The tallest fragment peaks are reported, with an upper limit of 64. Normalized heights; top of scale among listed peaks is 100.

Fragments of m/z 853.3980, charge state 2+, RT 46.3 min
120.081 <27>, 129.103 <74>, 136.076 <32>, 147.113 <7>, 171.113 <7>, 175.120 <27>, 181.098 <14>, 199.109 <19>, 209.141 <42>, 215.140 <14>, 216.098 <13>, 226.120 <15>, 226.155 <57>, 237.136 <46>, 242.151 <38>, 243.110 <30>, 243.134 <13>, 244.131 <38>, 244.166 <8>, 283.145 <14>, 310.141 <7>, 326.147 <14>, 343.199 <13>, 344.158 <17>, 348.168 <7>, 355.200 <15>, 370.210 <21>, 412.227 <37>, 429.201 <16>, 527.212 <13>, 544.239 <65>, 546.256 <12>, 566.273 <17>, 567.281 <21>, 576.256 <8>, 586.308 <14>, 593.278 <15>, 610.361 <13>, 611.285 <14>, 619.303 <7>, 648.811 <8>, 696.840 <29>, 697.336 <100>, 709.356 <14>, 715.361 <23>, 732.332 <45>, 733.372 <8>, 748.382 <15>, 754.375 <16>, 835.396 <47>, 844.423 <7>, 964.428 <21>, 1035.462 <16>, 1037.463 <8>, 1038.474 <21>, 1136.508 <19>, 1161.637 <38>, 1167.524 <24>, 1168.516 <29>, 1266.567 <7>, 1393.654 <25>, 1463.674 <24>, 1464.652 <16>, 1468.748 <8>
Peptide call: IEPTETAETDDVTER
Match confidence: 90%
Mods: none; Chemical formula: C69H112N18O32; Calculated mass: 1704.7690 Da; Precursor error: +7.3 ppm; Share of listed intensity explained: 11%; Protein match: Uncharacterized protein (NEMVEDRAFT_v1g242416, A7S2K7); Protein positions: 482-496; Order taken from the database: I1-E2, P3-E5, E8-D10, D11-E14
Assigned peaks: 732.332: y(13)++ | 175.120: y(1) | 964.428: y(8) | 1136.508: y(10) | 1035.462: y(9) | 215.140: a(2) | 243.134: b(2) | 619.303: y(5)

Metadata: Derived from Nematostella vectensis. The study asks how abiotic stress affects venom (toxin) production in the sea anemone Nematostella vectensis from populations along a latitudinal cline. For proteomics, female polyps from a Massachusetts and a North Carolina population were exposed to a combined stress (heat, salinity, UV) or kept at control conditions, and their proteomes were compared by label-free quantification, with control and stress samples run in pairs and technical triplicates. Sample conditions: material: whole polyps (3 females pooled); strain: North Carolina population; treatment: control (20 °C, normal conditions). Proteolysis: trypsin. Spectra from Q Exactive, fragmentation method HCD.